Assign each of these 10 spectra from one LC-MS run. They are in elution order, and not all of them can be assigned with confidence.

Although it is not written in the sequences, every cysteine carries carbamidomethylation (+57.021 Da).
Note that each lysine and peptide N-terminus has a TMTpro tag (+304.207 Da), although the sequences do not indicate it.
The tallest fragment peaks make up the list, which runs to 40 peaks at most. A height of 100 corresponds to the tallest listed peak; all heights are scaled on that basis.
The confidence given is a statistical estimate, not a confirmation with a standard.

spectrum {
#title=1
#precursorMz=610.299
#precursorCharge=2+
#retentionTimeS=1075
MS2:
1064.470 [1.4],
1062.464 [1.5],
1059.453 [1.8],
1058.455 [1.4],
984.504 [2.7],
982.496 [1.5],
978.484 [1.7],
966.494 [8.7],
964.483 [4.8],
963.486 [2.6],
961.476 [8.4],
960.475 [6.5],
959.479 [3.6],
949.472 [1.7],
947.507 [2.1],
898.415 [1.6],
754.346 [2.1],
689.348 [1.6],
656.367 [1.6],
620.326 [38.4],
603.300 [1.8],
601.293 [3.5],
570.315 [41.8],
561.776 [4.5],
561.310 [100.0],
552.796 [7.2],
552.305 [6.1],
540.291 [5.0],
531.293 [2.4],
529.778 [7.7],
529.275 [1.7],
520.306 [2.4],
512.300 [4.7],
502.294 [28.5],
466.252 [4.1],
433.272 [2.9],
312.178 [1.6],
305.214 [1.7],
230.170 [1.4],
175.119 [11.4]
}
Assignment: QS[Phospho]PGPGHR
Estimated probability: 99%
Alternative assignments: none found
Modified residues: phosphorylation on S2
Explained intensity: 60%
Measured neutral mass: 1218.583 Da
What each peak is: 175.119 = y1 | 312.178 = y2 | 466.252 = y4 | 620.326 = y6 | 433.272 = b1 | 754.346 = b4 | 603.300 = y6-NH3 | 689.348 = y7-H3PO4 | 502.294 = b2-H3PO4 | 656.367 = b4-H3PO4 | 947.507 = b7-H3PO4 | 561.310 = precursor-H3PO4^2+ | 601.293 = precursor-H2O^2+ | 305.214 = whole tag

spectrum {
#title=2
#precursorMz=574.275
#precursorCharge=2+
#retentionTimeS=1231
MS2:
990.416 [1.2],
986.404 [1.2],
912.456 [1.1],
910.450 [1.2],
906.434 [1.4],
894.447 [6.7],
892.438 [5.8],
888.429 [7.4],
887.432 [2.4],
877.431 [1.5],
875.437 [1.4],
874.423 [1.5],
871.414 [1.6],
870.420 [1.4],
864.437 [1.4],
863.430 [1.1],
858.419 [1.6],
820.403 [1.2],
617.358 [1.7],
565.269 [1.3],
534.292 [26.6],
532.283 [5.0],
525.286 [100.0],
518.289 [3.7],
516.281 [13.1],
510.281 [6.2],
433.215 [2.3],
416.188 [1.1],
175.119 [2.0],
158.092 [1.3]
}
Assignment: GSS[Phospho]VGGGSR
Estimated probability: 50%
Alternative assignments: GS[Phospho]SVGGGSR (prob. 40%)
The site of the modification is ambiguous.
Measured neutral mass: 1146.535 Da
What each peak is for the leading candidate: 175.119 = y1 | 433.215 = y5 | 532.283 = y6 | 158.092 = y1-NH3 | 416.188 = y5-NH3 | 518.289 = b3-H3PO4 | 617.358 = b4-H3PO4 | 875.437 = b8-H3PO4 | 525.286 = precursor-H3PO4^2+ | 565.269 = precursor-H2O^2+

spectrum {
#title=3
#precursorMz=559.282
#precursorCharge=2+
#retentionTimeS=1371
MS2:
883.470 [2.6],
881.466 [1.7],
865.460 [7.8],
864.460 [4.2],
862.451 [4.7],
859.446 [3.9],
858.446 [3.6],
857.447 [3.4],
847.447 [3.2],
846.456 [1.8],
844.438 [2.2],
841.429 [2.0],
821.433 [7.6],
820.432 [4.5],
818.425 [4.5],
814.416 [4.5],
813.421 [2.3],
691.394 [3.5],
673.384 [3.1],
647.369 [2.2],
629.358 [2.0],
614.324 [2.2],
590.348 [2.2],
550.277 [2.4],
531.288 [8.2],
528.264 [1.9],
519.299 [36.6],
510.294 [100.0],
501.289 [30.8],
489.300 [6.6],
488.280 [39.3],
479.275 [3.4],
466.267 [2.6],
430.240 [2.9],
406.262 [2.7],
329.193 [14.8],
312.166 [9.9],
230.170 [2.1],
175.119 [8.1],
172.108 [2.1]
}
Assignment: TT[Phospho]TTPGR
Estimated probability: 95%
Alternative assignments: none found
Modified residues: phosphorylation on T2
Explained intensity: 46%
Measured neutral mass: 1116.549 Da
What each peak is: 175.119 = y1 | 329.193 = y3 | 430.240 = y4 | 531.288 = y5 | 406.262 = b1 | 312.166 = y3-NH3 | 614.324 = y6-H3PO4 | 489.300 = b2-H3PO4 | 590.348 = b3-H3PO4 | 691.394 = b4-H3PO4 | 510.294 = precursor-H3PO4^2+ | 550.277 = precursor-H2O^2+

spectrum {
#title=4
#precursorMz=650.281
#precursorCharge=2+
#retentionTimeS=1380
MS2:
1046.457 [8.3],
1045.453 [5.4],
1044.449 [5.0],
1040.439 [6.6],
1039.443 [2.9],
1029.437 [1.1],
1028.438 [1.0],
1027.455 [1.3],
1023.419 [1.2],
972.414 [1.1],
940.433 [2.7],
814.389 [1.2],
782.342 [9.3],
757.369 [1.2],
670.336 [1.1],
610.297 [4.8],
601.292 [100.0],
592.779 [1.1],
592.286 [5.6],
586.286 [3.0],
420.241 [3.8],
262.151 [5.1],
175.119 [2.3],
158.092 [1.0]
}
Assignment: DYSSGGS[Phospho]SR
Estimated probability: 98%
Alternative assignments: none found
Modified residues: phosphorylation on S7
Explained intensity: 73%
Measured neutral mass: 1298.547 Da
What each peak is: 175.119 = y1 | 262.151 = y2 | 420.241 = b1 | 670.336 = b3 | 757.369 = b4 | 814.389 = b5 | 158.092 = y1-NH3 | 782.342 = y8-H3PO4 | 940.433 = b7-H3PO4 | 1027.455 = b8-H3PO4 | 601.292 = precursor-H3PO4^2+

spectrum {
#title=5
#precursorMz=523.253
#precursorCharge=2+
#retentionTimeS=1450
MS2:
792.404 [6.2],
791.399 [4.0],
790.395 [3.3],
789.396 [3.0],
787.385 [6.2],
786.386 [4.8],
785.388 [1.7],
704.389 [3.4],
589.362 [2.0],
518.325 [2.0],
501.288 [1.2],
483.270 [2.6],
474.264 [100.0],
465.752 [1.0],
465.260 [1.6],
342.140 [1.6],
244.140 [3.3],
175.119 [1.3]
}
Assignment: GGVADS[Phospho]R
Estimated probability: 99%
Alternative assignments: none found
Modified residues: phosphorylation on S6
Explained intensity: 75%
Measured neutral mass: 1044.491 Da
What each peak is: 175.119 = y1 | 518.325 = b3 | 589.362 = b4 | 704.389 = b5 | 244.140 = y2-H3PO4 | 474.264 = precursor-H3PO4^2+

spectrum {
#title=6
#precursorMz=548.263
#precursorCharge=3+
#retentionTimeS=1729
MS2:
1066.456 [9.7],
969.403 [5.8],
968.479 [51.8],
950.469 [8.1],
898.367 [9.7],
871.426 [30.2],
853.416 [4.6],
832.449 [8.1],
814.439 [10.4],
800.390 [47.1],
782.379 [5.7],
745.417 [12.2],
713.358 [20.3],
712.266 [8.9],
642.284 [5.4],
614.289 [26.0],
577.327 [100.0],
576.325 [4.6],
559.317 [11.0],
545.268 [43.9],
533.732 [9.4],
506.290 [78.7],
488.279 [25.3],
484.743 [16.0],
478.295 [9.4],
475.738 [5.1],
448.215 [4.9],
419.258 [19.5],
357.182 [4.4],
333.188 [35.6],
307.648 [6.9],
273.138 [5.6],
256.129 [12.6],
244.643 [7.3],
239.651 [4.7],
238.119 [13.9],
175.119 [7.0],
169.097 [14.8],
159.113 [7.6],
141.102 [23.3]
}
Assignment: NSAPASVS[Phospho]PDGTR
Estimated probability: 99%
Alternative assignments: none found
Modified residues: phosphorylation on S8
Explained intensity: 93%
Measured neutral mass: 1641.767 Da
What each peak is: 175.119 = y1 | 333.188 = y3 | 448.215 = y4 | 545.268 = y5 | 273.138 = y5^2+ | 712.266 = y6 | 898.367 = y8 | 969.403 = y9 | 1066.456 = y10 | 533.732 = y10^2+ | 419.258 = b1 | 506.290 = b2 | 577.327 = b3 | 745.417 = b5 | 832.449 = b6 | 614.289 = y6-H3PO4 | 307.648 = y6-H3PO4^2+ | 713.358 = y7-H3PO4 | 357.182 = y7-H3PO4^2+ | 800.390 = y8-H3PO4 | 871.426 = y9-H3PO4 | 968.479 = y10-H3PO4 | 484.743 = y10-H3PO4^2+ | 488.279 = b2-H2O | 559.317 = b3-H2O | 814.439 = b6-H2O | 478.295 = a2 | 141.102 = int(AP-CO) | 169.097 = int(AP) | 238.119 = int(SAP-H2O) | 256.129 = int(SAP)

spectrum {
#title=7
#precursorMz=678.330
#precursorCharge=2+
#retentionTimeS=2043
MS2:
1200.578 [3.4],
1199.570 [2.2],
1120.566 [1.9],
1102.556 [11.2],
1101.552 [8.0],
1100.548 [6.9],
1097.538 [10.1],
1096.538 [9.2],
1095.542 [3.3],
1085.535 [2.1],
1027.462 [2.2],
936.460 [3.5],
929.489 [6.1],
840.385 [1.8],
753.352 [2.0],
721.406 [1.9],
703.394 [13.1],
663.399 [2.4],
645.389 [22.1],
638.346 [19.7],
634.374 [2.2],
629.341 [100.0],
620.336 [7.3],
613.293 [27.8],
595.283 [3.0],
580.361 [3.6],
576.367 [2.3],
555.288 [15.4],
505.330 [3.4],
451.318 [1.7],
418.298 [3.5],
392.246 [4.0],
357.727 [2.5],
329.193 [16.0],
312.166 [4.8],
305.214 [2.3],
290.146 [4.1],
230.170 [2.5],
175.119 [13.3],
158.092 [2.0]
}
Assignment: LSES[Phospho]PEPGR
Estimated probability: 99%
Alternative assignments: none found
Modified residues: phosphorylation on S4
Explained intensity: 53%
Measured neutral mass: 1354.645 Da
What each peak is: 175.119 = y1 | 329.193 = y3 | 555.288 = y5 | 418.298 = b1 | 505.330 = b2 | 634.374 = b3 | 1027.462 = b6 | 158.092 = y1-NH3 | 312.166 = y3-NH3 | 753.352 = y7-H3PO4 | 840.385 = y8-H3PO4 | 703.394 = b4-H3PO4 | 929.489 = b6-H3PO4 | 629.341 = precursor-H3PO4^2+ | 305.214 = whole tag

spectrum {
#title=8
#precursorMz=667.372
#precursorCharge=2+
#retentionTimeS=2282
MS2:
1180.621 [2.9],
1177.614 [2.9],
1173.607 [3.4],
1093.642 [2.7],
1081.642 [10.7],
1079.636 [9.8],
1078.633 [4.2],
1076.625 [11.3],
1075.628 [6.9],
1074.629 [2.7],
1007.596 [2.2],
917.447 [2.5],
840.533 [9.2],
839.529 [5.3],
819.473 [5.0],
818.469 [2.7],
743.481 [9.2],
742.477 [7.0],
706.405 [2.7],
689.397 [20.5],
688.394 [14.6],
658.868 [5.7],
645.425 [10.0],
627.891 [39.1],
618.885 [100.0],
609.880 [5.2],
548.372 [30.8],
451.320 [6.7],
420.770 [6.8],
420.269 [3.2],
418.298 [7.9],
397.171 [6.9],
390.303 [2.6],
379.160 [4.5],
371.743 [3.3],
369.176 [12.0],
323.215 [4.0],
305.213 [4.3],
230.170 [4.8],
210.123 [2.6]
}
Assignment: LGS[Phospho]PSGK
Estimated probability: 70%
Alternative assignments: LGSPS[Phospho]GK (prob. 15%)
The site of the modification is ambiguous.
Measured neutral mass: 1332.729 Da
What each peak is for the leading candidate: 451.320 = y1 | 418.298 = b1 | 818.469 = y6-H3PO4 | 390.303 = a1 | 658.868 = precursor-NH3^2+ | 305.213 = whole tag

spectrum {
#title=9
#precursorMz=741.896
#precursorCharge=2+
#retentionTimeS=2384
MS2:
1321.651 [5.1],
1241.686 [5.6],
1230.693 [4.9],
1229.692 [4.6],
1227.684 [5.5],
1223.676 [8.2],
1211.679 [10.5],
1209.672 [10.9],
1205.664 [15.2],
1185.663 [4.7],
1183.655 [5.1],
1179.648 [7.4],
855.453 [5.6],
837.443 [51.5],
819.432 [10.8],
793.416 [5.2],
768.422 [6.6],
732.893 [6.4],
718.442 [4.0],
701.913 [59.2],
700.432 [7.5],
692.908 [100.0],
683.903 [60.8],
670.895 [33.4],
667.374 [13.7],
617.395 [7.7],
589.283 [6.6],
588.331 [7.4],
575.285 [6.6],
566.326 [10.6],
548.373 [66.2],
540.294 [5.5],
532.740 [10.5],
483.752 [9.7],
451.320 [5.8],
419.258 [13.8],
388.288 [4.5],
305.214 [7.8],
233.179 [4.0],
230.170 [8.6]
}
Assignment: NFTTS[Phospho]PK
Estimated probability: 99%
Alternative assignments: none found
Modified residues: phosphorylation on S5
Explained intensity: 47%
Measured neutral mass: 1481.777 Da
What each peak is: 451.320 = y1 | 548.373 = y2 | 419.258 = b1 | 566.326 = b2 | 667.374 = b3 | 768.422 = b4 | 617.395 = y3-H3PO4 | 718.442 = y4-H3PO4 | 837.443 = b5-H3PO4 | 692.908 = precursor-H3PO4^2+ | 732.893 = precursor-H2O^2+ | 305.214 = whole tag

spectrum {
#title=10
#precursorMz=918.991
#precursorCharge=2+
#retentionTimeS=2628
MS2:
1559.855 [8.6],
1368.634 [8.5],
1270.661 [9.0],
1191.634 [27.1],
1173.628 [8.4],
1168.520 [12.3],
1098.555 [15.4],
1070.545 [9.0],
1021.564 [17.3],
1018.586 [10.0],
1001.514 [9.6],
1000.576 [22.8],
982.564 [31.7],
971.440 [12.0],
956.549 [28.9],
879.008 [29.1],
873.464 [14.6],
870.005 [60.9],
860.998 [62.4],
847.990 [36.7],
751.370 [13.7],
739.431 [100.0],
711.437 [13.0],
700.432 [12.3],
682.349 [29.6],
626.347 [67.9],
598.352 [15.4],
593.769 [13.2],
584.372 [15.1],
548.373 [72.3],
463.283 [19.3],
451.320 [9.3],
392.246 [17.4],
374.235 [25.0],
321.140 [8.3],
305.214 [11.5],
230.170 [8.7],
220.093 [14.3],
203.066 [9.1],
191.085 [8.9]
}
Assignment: SAYLPGQTS[Phospho]PK
Estimated probability: 95%
Alternative assignments: SAYLPGQT[Phospho]SPK (prob. 5%)
The site of the modification is ambiguous.
Modified residues: phosphorylation on S9
Explained intensity: 51%
Measured neutral mass: 1835.967 Da
What each peak is for the leading candidate: 451.320 = y1 | 548.373 = y2 | 1098.555 = y7 | 392.246 = b1 | 463.283 = b2 | 626.347 = b3 | 739.431 = b4 | 1021.564 = b7 | 1000.576 = y7-H3PO4 | 1191.634 = b9-H3PO4 | 598.352 = a3 | 711.437 = a4 | 870.005 = precursor-H3PO4^2+ | 305.214 = whole tag

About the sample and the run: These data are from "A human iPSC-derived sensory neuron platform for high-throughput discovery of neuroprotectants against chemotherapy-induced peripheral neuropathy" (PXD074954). Derived from Homo sapiens. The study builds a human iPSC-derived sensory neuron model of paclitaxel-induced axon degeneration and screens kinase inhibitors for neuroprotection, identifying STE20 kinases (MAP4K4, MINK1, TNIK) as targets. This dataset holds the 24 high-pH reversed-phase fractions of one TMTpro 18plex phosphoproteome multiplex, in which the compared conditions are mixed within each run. Recorded for this sample: run type: fraction series; extract: Fe-NTA phosphopeptide enrichment; fraction: 19. The protease used was trypsin. The peptide ions were fragmented by HCD; the mass spectrometer was Orbitrap Ascend.